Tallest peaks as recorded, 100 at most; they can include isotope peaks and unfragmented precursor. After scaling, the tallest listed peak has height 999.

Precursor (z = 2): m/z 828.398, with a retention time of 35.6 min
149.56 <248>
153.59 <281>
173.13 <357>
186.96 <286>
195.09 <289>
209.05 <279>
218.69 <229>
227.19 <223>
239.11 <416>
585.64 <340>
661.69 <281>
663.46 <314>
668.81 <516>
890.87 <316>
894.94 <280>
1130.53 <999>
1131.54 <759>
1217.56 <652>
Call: TVTHSPDLHC[Carbamidomethyl]LGYR
Chance of being right: 60%
Neutral mass: 1654.781 Da
Peak labels:
a(2) 173.13
TH internal 239.11
y(11)-H2O++ 668.81
y(9) 1130.53
y(9) 13C 1131.54
y(10) 1217.56

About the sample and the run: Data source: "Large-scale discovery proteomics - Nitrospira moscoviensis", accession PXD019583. Sample species: Nitrospira moscoviensis. Proteolysis: trypsin. Analysis was carried out on Q Exactive.